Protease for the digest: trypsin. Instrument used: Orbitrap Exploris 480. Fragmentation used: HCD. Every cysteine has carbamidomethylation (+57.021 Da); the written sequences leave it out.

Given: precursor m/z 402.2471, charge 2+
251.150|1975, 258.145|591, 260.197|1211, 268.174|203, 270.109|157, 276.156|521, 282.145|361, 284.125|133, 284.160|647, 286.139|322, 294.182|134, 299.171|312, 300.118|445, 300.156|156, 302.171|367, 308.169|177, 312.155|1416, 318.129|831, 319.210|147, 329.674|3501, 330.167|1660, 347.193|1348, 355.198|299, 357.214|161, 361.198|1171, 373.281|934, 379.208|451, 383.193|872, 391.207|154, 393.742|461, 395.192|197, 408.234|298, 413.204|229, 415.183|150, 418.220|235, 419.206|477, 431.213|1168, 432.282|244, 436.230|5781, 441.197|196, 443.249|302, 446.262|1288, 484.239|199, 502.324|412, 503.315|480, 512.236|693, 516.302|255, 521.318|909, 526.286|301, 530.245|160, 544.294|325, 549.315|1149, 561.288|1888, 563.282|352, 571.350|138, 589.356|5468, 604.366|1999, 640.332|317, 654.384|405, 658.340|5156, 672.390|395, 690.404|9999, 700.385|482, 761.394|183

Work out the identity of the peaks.
y2 +LK = 260.197, y3 +L = 373.281, y4 +E = 502.324, y5 +S = 589.356, y6 +T = 690.404, b3 +ITS = 302.171, b4 +E = 431.213, b5 +L = 544.294, y5-H2O = 571.350, y6-H2O = 672.390, b3-H2O = 284.160, b4-H2O = 413.204, b5-H2O = 526.286, a5 = 516.302, internal-TSE-H2O = 300.118, internal-SEL-H2O = 312.155, internal-TSE = 318.129, internal-SEL = 330.167, internal-SELL = 443.249

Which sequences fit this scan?
ITSELLK, probability 0.98

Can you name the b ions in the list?
b3, b4 and b5.

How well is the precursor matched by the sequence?
Against the calculated m/z of 402.2473, the error is -0.5 ppm.